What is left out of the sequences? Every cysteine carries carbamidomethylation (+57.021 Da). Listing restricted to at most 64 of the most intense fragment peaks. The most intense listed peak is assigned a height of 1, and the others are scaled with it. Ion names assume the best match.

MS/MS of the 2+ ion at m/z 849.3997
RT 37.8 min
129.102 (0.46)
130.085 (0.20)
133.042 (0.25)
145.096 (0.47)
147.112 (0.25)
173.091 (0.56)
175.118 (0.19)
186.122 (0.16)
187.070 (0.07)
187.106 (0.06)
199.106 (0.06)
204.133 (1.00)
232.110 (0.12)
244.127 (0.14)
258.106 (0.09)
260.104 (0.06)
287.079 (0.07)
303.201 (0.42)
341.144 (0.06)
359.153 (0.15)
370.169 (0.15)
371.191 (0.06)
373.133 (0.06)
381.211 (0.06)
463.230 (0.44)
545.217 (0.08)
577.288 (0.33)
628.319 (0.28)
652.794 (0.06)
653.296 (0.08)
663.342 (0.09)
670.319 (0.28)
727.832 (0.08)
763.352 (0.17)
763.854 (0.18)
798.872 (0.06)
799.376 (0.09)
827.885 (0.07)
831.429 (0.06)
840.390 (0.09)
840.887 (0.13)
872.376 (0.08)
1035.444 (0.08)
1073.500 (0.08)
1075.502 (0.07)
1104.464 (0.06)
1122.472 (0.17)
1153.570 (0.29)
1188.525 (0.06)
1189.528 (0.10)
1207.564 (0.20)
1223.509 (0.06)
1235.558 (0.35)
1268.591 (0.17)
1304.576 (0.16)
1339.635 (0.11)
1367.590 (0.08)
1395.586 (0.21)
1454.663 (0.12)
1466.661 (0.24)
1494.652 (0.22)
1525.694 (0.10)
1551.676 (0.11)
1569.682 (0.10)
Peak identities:
129.102,y1-H2O
130.085,y1-NH3
133.042,immonium C(cam)
145.096,a2
147.112,y1
173.091,b2
186.122,y2-H2O
187.070,internal AD
187.106,y2-NH3
204.133,y2
232.110,internal CV-CO
244.127,b3
258.106,internal AAD
260.104,internal CV
303.201,y3
341.144,b4-H2O
359.153,b4
373.133,internal ADAD
463.230,y4
545.217,b6
577.288,y10++
663.342,y6
670.319,y12++
727.832,y13++
763.352,y14++
763.854,y14++ isotope
798.872,y15++
799.376,y15++ isotope
840.390,prec-H2O++
840.887,prec-NH3++
872.376,b9
1035.444,b10
1104.464,b11-H2O
1122.472,b11
1153.570,y10
1207.564,a12
1235.558,b12
1268.591,y11
1339.635,y12
1367.590,a13
1395.586,b13
1454.663,y13
1466.661,a14
1494.652,b14
1525.694,y14
1551.676,b15
Possible identities:
1. TAADADGNRYSICVGK [very high, 99%]
Modified residues: only the fixed ones; Calculated monoisotopic mass: 1696.7839 Da; Matched intensity: 84%; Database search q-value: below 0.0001; From protein: Profilin (LOC115578193, A0A671WUP5); Residues whose order the peaks leave open: G7-R9

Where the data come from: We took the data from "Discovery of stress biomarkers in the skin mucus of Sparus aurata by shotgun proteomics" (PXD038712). Taxonomy: Sparus aurata. Sample conditions: material: skin mucus; treatment: hypoxia. Proteins were proteolysed with trypsin. Mass spectrometer: Q Exactive.